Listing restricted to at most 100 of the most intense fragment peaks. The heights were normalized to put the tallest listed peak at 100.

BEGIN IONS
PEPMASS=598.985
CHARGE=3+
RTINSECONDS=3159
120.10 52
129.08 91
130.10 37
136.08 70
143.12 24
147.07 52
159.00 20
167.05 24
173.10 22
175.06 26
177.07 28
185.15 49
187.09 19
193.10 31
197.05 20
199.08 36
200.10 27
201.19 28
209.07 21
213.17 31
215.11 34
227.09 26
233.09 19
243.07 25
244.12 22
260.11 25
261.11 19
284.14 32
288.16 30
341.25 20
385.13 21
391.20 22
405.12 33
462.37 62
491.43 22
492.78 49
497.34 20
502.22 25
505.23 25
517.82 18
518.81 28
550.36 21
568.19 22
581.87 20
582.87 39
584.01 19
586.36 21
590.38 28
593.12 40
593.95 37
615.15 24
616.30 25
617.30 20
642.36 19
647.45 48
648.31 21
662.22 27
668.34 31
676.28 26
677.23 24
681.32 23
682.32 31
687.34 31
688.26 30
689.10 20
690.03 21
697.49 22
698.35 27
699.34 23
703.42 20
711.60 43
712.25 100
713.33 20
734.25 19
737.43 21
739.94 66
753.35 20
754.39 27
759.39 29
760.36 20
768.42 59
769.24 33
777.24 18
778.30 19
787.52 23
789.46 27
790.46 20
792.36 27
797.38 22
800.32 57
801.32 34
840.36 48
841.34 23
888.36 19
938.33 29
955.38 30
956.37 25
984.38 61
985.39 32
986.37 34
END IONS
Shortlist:
1. TRDELH[Carbamidomethyl]NIQEELIK (45%)
2. TRD[Carbamidomethyl]ELHNIQEELIK (20%)
3. [Carbamidomethyl]-TRDELHNIQEELIK (15%)
4. none of these (20%)
The peaks do not settle the modification site.
Marked peaks under the best match: 129.08 = y1-H2O; 147.07 = y1; 187.09 = b3++ or y3++; 260.11 = y2; 405.12 = b6++; 462.37 = b7++; 502.22 = b4 or y4; 518.81 = b8++; 582.87 = b9++; 593.12 = p-H2O+++; 647.45 = y10++ or b10++; 712.25 = y11++ or b11++; 759.39 = y6; 768.42 = b12++; 792.36 = b6-NH3; 986.37 = y8

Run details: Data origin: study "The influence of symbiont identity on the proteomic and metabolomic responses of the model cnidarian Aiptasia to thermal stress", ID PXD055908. The sample was obtained from Exaiptasia diaphana. Digestion: trypsin. MS2 spectra: HCD, acquired on Orbitrap Fusion Lumos. Fragment masses are of low resolution, good to about 0.5 m/z.